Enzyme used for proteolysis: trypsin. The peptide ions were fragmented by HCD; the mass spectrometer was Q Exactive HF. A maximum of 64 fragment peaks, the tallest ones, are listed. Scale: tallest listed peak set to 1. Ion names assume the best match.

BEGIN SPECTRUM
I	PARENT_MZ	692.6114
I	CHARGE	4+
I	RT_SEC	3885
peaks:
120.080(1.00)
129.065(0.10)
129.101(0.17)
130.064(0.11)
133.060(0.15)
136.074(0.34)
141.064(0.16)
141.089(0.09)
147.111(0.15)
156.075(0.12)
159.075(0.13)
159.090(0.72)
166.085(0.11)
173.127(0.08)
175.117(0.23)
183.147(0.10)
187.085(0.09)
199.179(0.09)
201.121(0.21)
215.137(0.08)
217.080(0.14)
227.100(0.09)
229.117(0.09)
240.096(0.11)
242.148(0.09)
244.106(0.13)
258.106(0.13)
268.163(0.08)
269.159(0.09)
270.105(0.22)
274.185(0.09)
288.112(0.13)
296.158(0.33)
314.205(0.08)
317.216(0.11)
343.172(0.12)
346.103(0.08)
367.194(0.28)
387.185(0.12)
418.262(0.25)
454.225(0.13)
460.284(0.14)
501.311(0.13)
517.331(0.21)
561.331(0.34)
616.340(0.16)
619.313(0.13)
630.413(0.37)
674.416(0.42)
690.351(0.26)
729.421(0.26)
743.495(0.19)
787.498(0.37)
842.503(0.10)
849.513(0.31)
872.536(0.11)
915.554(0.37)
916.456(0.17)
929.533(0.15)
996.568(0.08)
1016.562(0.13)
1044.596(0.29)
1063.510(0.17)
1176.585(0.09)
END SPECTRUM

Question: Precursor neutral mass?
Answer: The value is 2766.416 Da, the product of (m/z − 1.00728) and 4.

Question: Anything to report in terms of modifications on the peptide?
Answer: Yes. The peptide carries the following: oxidation on M13.

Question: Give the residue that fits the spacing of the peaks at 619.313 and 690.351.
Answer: The gap comes to 71.038. The residue that fits is alanine (A), residue mass 71.037.

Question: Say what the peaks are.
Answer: 147.111 = y1 +K; 317.216 = y3 +GI; 418.262 = y4 +T; 517.331 = y5 +V; 630.413 = y6 +L; 743.495 = y7 +I; 872.536 = y8 +E; 619.313 = b6; 690.351 = b7 +A; 1063.510 = b10 +PEF; 1176.585 = b11 +I; 129.101 = y1-H2O; 201.121 = y4-NH3^2; 314.205 = internal LVT; 120.080 = imm F

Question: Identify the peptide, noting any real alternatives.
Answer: APIHAEAPEFIEM[Oxidation]SVEQEILVTGIK
How sure: near certain
Other candidates: none close

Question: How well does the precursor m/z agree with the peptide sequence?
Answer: m/z calculated: 692.6110. Resulting error: +0.5 ppm.